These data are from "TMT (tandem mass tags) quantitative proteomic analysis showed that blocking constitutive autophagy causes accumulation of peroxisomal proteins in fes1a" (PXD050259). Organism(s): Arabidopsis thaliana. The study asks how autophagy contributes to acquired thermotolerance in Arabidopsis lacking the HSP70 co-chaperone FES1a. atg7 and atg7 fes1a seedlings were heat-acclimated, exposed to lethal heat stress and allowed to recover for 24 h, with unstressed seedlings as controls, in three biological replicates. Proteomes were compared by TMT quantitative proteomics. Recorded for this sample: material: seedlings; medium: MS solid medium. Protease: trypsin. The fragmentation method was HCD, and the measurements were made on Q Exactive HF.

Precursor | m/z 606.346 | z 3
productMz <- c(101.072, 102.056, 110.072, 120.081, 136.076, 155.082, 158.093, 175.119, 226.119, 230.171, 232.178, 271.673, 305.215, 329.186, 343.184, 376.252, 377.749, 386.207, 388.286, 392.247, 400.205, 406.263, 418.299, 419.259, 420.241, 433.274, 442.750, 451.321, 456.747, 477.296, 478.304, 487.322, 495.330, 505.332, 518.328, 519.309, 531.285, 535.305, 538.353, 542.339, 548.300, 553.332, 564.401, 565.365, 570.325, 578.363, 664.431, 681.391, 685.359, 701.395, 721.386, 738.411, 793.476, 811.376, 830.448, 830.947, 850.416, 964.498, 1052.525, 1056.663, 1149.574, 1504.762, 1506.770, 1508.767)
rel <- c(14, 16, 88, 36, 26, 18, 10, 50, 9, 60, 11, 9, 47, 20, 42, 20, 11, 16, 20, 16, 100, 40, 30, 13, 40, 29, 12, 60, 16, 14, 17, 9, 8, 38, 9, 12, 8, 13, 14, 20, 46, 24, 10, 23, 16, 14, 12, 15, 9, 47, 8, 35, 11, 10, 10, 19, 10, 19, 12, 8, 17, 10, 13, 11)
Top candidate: [+304.2071]-NVETEADK[+304.2071]FR - low
Neutral mass: 1816.016 Da
Fragment assignments: 102.056 is immonium E, 120.081 is immonium F, 158.093 is y(1)-NH3, 175.119 is y(1), 305.215 is intact tag, 377.749 is y(3)^2, 419.259 is b(1), 518.328 is b(2), 535.305 is y(6)^2